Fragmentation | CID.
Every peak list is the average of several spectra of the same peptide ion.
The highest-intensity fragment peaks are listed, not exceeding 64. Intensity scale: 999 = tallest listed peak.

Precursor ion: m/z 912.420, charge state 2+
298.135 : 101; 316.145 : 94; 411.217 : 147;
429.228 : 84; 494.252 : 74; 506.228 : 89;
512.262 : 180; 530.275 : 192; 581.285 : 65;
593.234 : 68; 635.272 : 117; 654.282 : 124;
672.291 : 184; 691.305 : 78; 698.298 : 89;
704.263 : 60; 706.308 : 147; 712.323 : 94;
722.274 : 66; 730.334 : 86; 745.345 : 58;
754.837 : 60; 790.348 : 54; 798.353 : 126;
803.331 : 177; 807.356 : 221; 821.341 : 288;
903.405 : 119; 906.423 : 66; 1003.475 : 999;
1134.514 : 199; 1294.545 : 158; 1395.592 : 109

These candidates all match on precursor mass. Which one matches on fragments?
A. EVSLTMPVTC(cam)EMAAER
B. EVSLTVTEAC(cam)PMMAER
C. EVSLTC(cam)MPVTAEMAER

Answer: C
Number of matched b and y ions: 9 for A, 9 for B and 16 for C.

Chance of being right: 99%
Identified fragments: 298.135 b3-H2O, 316.145 b3, 411.217 b4-H2O, 429.228 b4, 506.228 y4, 512.262 b5-H2O, 530.275 b5, 635.272 y5, 672.291 b6-H2O, 698.298 y12++, 706.308 y6, 754.837 y13++, 798.353 y14++, 803.331 b7-H2O, 807.356 y7, 821.341 b7, 903.405 parent-H2O++, 906.423 y8, 1003.475 y9, 1134.514 y10, 1294.545 y11, 1395.592 y12